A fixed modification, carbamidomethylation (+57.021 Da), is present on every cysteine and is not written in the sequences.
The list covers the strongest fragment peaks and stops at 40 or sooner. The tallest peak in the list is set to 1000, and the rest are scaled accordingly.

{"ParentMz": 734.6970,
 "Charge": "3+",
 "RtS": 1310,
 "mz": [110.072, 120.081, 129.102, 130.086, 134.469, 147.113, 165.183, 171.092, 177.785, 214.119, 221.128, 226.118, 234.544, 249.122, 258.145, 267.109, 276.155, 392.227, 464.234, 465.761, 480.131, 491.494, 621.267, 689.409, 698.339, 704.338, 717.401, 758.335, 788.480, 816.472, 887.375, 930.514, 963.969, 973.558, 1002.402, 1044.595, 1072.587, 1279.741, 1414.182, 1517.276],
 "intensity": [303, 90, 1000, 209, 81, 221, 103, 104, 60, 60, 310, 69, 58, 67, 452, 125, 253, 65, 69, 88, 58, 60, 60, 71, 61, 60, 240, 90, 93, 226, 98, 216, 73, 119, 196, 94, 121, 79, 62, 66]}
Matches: {"TFVRGGVVNAAKDEHETDEK": "99%"}
Calculated mass: 2201.0713 Da
Share of listed intensity explained: 80%
Backbone bonds with an ion: 11 of 19
Protein match: U2 snRNP-associated SURP motif-containing protein (U2surp, Q6NV83)
Protein positions: 134-153
Protein's organism: Mus musculus
Marked peaks:
ion	m/z
y1-H2O	129.102
y2-H2O	258.145
a2	221.128
Imm-H	110.072
y2	276.155
b7	717.401
b8	816.472
y1	147.113
b9	930.514
y1-NH3	130.086
y8	1002.402
EH internal	267.109
b11	1072.587
y7	887.375
a11	1044.595
a8	788.480
y6	758.335
Imm-F	120.081
b9^2	465.761
b18^2	963.969
a7	689.409
b2	249.122
VN internal	214.119
y5	621.267

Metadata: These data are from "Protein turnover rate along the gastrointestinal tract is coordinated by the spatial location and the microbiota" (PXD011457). Taxonomy: Mus musculus. Sample conditions: fraction: SAX fraction pH 3. Digestion was done with trypsin. The peptide ions were fragmented by HCD.